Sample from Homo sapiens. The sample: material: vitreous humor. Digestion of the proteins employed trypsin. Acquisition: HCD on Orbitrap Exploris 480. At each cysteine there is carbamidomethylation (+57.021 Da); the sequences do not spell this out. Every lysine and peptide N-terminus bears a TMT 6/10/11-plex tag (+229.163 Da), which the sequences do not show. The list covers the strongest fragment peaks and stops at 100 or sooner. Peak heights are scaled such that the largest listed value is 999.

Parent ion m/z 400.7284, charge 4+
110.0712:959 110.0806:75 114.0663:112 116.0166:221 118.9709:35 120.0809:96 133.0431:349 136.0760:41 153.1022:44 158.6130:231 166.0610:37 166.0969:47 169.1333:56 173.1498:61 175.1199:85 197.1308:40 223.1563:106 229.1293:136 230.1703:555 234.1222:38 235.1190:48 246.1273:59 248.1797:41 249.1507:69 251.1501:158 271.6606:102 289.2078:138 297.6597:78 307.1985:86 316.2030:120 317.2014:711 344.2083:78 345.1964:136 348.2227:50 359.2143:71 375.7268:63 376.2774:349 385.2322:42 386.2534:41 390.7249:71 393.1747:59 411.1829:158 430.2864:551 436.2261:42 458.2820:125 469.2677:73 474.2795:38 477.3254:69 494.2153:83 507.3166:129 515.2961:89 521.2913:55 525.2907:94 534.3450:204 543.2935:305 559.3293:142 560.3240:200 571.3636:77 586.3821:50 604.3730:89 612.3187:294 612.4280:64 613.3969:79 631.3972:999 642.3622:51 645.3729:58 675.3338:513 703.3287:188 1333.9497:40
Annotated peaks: immonium H = 110.0712, immonium C(cam) = 133.0431, internal LH-CO = 223.1563, tag ion = 230.1703, internal HP = 235.1190, internal LH = 251.1501, a1 = 289.2078, y4-H2O^2 = 307.1985, y4^2 = 316.2030, b1 = 317.2014, y5-H2O^2 = 375.7268, y1 = 376.2774, internal CLH = 411.1829, b2 = 430.2864, y2 = 477.3254, y7^2 = 521.2913, y3 = 534.3450, b3 = 559.3293, y4-H2O = 613.3969, y4 = 631.3972, y9^2 = 642.3622
Potential peptides: {"SLECLHPGTK": "99%"}
PTMs: only the fixed ones | Molecular formula: C64[13C]8H120N16[15N]2O20S | Mass error: -0.7 ppm | Matched intensity: 55% | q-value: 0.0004 | Protein match: Complement factor I (CFI, P05156) | Residues: 90-99 | Species: Homo sapiens | Stretches of unproven order: C4-H6